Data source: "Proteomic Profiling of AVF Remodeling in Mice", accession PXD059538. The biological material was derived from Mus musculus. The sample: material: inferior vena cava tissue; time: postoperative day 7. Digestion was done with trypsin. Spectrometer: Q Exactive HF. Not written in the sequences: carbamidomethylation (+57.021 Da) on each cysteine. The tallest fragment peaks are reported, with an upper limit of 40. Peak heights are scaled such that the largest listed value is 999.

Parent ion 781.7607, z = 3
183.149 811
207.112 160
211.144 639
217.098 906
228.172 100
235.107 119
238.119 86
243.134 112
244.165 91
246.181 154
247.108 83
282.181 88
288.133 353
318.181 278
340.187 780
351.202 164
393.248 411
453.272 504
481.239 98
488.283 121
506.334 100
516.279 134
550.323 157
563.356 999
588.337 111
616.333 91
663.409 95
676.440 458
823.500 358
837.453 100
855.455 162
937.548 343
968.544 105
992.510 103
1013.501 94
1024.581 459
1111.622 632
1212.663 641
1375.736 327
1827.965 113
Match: FSAPLPLELYTSSNFIGLFVK
Reliability: 0.99
Not ruled out: none
Monoisotopic mass: 2342.2562 Da | Explained intensity: 93% | Cleavages seen: 14 of 20 | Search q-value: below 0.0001 | Species: Mus musculus
Peaks accounted for: {"183.15": "internal PL-28", "207.11": "a2", "211.14": "internal PL", "217.10": "b2-18", "228.17": "y2-18", "235.11": "b2", "243.13": "internal LE", "246.18": "y2", "282.18": "y5^2", "288.13": "b3-18", "318.18": "internal FIG", "340.19": "internal PLE", "393.25": "y3", "453.27": "internal LPLE", "488.28": "a5", "506.33": "y4", "516.28": "b5", "550.32": "internal PLPLE", "563.36": "y5", "616.33": "internal PLELY", "663.41": "internal PLPLEL", "676.44": "y6", "823.50": "y7", "837.45": "b8-18", "855.46": "b8", "937.55": "y8", "968.54": "b9", "1024.58": "y9", "1111.62": "y10", "1212.66": "y11", "1375.74": "y12", "1827.97": "y16"}